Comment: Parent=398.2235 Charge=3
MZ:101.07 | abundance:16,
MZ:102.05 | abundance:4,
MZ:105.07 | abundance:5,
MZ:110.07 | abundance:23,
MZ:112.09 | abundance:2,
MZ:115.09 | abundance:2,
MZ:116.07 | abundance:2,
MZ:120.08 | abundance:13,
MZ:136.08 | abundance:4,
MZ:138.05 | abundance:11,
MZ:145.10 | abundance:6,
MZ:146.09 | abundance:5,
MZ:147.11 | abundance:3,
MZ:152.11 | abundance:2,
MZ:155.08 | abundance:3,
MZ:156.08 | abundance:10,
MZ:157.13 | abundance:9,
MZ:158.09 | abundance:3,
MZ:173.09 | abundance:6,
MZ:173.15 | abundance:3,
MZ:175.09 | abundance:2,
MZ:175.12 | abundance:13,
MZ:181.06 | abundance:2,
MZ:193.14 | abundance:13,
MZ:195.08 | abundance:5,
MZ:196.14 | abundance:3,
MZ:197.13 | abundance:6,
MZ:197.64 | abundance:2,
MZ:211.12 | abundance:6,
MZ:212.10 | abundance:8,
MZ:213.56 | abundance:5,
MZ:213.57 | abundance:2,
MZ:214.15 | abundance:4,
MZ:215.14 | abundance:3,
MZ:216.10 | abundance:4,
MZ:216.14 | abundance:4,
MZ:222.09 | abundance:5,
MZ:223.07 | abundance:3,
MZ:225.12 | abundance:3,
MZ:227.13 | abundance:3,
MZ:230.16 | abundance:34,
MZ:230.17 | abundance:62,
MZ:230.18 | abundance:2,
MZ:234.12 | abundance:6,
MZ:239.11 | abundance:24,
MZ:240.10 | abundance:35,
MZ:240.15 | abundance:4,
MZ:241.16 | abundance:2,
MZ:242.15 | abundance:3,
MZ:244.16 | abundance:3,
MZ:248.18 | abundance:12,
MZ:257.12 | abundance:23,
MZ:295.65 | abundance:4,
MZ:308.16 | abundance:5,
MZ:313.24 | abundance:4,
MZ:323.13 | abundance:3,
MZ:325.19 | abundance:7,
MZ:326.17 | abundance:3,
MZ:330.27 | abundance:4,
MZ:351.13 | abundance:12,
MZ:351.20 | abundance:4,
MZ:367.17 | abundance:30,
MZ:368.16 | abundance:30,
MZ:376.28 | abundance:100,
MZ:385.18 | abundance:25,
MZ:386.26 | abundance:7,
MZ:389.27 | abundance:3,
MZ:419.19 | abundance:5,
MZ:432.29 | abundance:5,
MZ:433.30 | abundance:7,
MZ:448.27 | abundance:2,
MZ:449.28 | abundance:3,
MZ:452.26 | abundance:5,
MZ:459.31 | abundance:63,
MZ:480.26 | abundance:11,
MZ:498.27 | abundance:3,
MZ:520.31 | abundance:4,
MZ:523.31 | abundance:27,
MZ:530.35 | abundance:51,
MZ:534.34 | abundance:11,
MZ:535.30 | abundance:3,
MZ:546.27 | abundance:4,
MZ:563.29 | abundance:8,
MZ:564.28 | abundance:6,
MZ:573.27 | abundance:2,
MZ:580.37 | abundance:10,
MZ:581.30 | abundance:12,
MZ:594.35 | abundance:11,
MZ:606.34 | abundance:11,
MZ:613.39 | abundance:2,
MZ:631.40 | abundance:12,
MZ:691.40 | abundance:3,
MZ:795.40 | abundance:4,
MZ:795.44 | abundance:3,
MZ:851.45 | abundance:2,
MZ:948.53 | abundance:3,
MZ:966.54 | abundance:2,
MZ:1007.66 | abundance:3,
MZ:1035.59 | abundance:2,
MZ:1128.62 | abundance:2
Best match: QQQLTAM[Oxidation]K[TMT6plex]
ID confidence: very high
Modifications: oxidation on M7 and a TMT 6/10/11-plex tag on K8
Elemental formula: C47[13C]4H90N13[15N]O16S
Calculated mass: 1191.6484 Da
Precursor mass error: +0.2 ppm
Peaks accounted for: 101.07 -> a1, 230.17 -> whole tag, 239.11 -> b2-H2O, 240.10 -> b2-NH3, 257.12 -> b2, 367.17 -> b3-H2O, 368.16 -> b3-NH3, 376.28 -> y1, 385.18 -> b3, 459.31 -> y2-CH4SO, 480.26 -> b4-H2O, 498.27 -> b4, 523.31 -> y2, 530.35 -> y3-CH4SO, 581.30 -> b5-H2O, 594.35 -> y3, 631.40 -> y4-CH4SO

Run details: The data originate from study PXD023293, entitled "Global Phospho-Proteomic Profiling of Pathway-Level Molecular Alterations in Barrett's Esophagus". Species sampled: Homo sapiens. The sample: material: esophageal biopsy; multiplexed: Barrett's esophagus, paired adjacent normal and non-Barrett's control biopsies. Proteins were digested with trypsin. The instrument was Q Exactive HF-X. Where isotope peaks gave a fragment's charge, it was converted to its singly charged m/z.